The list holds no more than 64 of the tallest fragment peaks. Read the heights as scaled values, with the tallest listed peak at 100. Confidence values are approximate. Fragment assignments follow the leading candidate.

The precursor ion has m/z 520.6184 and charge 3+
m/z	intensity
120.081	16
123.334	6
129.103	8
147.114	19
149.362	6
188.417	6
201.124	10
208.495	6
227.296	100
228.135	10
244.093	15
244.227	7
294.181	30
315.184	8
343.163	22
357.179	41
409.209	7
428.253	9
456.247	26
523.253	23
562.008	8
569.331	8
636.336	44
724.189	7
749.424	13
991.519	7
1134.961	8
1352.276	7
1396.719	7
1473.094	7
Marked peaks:
y1: 147.114
y2: 294.181
y3: 409.209
y4: 523.253
y5: 636.336
y6: 749.424
y8: 991.519
b3: 357.179
b4: 456.247
b5: 569.331
y1-H2O: 129.103
b12-NH3: 1396.719
a2: 201.124
a4: 428.253
int QV: 228.135
int DQ: 244.093
int DQV: 343.163
immonium F: 120.081
Interpretation: IDQVINQLLNDFK
Reliability: 0.99
Molecular formula: C70H114N18O22; Calculated monoisotopic mass: 1558.8355 Da; Bonds covered: 9 of 12; Measured neutral mass: 1558.833 Da

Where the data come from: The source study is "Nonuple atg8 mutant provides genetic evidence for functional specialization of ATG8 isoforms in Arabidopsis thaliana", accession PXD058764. The sample derives from Arabidopsis thaliana. The sample: strain: Col-0; material: seedlings, 7-day-old; extract: streptavidin pull-down of biotinylated proteins, on-bead trypsin digest. The proteins had been digested by trypsin. Fragmentation by HCD; spectra measured on Orbitrap Exploris 480.